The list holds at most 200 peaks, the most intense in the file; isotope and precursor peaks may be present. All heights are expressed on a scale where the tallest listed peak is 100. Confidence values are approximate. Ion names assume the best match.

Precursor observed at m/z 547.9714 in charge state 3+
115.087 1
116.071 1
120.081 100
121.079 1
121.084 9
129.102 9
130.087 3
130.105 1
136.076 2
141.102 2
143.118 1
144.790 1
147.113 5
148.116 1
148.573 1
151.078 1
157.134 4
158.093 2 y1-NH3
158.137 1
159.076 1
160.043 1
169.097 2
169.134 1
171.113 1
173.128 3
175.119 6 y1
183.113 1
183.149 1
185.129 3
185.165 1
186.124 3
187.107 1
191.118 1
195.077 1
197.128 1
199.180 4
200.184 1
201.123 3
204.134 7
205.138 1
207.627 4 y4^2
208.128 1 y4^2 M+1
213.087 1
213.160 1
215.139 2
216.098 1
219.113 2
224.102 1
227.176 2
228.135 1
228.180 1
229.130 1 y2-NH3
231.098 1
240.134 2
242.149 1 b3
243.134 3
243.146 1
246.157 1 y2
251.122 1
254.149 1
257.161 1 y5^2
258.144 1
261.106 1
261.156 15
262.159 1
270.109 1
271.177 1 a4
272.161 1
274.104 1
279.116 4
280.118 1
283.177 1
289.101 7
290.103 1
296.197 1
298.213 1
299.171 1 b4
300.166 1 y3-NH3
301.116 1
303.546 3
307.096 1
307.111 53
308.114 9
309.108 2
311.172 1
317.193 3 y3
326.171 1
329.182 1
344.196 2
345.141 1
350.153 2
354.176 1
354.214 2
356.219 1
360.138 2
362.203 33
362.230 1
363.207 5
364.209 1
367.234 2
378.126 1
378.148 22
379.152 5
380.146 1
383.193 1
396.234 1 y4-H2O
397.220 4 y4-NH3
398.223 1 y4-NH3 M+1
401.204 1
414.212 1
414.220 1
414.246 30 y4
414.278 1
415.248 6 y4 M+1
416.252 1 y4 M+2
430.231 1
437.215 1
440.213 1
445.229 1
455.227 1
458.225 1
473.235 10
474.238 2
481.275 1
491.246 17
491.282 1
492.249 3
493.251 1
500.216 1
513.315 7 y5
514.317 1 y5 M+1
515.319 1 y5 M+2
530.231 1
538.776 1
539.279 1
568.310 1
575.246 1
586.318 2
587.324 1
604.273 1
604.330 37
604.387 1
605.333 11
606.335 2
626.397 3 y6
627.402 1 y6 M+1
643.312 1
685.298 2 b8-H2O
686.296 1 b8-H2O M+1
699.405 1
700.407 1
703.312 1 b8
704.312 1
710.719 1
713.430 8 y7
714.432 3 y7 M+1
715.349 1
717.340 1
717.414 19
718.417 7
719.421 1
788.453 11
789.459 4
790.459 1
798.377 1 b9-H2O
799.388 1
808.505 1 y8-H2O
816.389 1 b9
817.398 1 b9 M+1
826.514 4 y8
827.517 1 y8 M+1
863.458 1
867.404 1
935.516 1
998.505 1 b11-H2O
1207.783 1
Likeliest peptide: AGLGMTDGILSLVPAAR (90%)
Modifications: none | Elemental formula: C71H124N20O22S | Precursor mass error: +0.2 ppm | Cleavages seen: 11 of 16 | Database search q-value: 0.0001 | Protein: Uracil phosphoribosyltransferase (upp, P67395) | Organism: Staphylococcus aureus | Observed mass: 1640.892 Da

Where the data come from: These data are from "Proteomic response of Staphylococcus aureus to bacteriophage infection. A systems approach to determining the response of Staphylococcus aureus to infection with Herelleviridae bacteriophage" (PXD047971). organism=Staphylococcus aureus. The sample: strain: SA191REV (sequence type 239); material: cells; medium: LB. Peptides were produced with trypsin as the protease. Source instrument: Q Exactive HF.